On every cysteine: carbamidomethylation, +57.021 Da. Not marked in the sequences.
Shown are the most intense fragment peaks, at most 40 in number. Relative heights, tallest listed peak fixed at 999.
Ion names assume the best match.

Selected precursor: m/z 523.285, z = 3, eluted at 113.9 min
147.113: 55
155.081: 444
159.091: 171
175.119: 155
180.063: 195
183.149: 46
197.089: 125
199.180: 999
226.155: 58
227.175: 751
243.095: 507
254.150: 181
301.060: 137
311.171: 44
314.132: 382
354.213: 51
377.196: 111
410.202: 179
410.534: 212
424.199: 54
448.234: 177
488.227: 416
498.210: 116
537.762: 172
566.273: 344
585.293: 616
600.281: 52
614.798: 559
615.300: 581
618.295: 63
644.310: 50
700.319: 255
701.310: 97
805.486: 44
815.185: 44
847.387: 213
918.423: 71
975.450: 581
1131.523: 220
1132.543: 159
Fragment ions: [(175.119, "y1 +R"), (377.196, "y3 +MA"), (448.234, "y4 +A"), (585.293, "y5 +H"), (700.319, "y6 +D"), (847.387, "y7 +F"), (424.199, "y7++"), (918.423, "y8 +A"), (975.450, "y9 +G"), (488.227, "y9++"), (537.762, "y10++ +V"), (566.273, "y11++ +G"), (614.798, "y12++ +P"), (410.202, "y12+++"), (227.175, "b2 +II"), (199.180, "a2"), (155.081, "int(PG)"), (254.150, "int(PGV)"), (311.171, "int(PGVG)"), (410.534, "y12+++ isotope"), (615.300, "y12++ isotope")]
Top candidate: IILPGVGAFDHAMAR
P(correct): 99%
Close rivals: none found
Share of listed intensity explained: 73%
Cleavages seen: 12 of 14
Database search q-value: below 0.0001
Source protein: Imidazole glycerol phosphate synthase subunit HisH (hisH, P60597)
Species: Bdellovibrio bacteriovorus
Precursor neutral mass: 1566.833 Da
Order not shown by the fragments: M13-A14

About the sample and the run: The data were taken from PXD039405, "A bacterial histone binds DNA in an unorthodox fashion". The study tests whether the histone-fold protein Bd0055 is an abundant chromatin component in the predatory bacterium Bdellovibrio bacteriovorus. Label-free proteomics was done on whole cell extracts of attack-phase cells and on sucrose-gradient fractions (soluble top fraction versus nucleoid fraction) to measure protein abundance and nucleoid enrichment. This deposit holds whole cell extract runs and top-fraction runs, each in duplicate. The sample: organism: Bdellovibrio bacteriovorus; material: cells; extract: whole cell extract; method: Q Exactive, HCD, 120 min gradient. Digest: trypsin. The technique used to fragment the peptides was HCD.